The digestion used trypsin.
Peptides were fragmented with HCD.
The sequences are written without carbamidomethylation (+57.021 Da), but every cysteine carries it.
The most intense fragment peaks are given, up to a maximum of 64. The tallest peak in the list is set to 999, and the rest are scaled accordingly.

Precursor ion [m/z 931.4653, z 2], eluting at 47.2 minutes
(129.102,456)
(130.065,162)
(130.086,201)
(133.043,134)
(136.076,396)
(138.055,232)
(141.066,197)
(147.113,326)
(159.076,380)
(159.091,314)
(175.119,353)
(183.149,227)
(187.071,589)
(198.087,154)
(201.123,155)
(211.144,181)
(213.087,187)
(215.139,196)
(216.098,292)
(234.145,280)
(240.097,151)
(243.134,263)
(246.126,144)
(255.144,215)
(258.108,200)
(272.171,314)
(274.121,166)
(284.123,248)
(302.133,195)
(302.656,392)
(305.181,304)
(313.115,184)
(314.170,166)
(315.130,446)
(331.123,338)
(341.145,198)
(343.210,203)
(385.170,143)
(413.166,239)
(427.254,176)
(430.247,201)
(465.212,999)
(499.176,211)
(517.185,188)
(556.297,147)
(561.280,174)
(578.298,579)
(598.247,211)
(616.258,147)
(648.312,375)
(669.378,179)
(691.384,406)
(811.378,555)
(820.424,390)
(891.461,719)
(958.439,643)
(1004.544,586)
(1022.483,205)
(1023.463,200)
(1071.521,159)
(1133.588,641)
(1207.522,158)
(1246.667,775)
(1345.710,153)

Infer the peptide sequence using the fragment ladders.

Precursor record: m/z 931.4653 | charge 2+ | neutral mass 1860.916 Da.

y ladder (C-terminus first), start = water + proton (19.018):
y1 147.113: +128.095 = K
y2 234.145: +87.032 = S
y3 305.181: +71.036 = A
y4 465.212: +160.031 = C(+57.02)
y5 578.298: +113.086 = L/I
y6 691.384: +113.086 = L/I
y7 820.424: +129.040 = E
y8 891.461: +71.037 = A
y9 1004.544: +113.083 = L/I
y10 1133.588: +129.044 = E
y11 1246.667: +113.079 = L/I
Intact peptide (MH+) less the final y ion: 615.26 = a gap, left open

From the N-terminus, the b series, with one proton (1.007) as its origin:
b? 187.071: +186.064 = perhaps W, or A + D, or E + G (order unknown)
b? 315.130: +128.059 = Q
b? 517.185: +202.055 = perhaps D + S (order unknown)
b? 616.258: +99.073 = V

What the steps support is <186.064>Q<202.055>VLELAELLCASK; they leave the rest open. L stands for leucine or isoleucine, which have the same mass.

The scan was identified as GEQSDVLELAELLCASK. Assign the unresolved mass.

GE weighs 186.064, for the gap of 186.064.
SD weighs 202.059, for the gap of 202.055.
Calculated mass 1860.914 Da; observed 1860.916 Da.

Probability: 99%
Ion assignments: 465.212 = y4, 1246.667 = y11, 891.461 = y8, 1133.588 = y10, 187.071 = b2, 1004.544 = y9, 578.298 = y5, 129.102 = y1-H2O, 315.130 = b3, 691.384 = y6, 820.424 = y7, 159.076 = a2, 331.123 = internal-QSD, 147.113 = y1, 305.181 = y3, 216.098 = internal-QS, 234.145 = y2, 243.134 = internal-LE, 284.123 = internal-SDV-H2O, 598.247 = b6-H2O, 499.176 = b5-H2O, 130.086 = y1-NH3, 258.108 = internal-EQ, 215.139 = internal-LE-CO, 302.133 = internal-SDV, 517.185 = b5, 313.115 = internal-QSD-H2O, 427.254 = internal-LELA, 314.170 = internal-ELA, 274.121 = internal-LC, 198.087 = internal-QS-H2O, 240.097 = internal-EQ-H2O, 616.258 = b6, 246.126 = internal-LC-CO, 133.043 = imm. C(cam)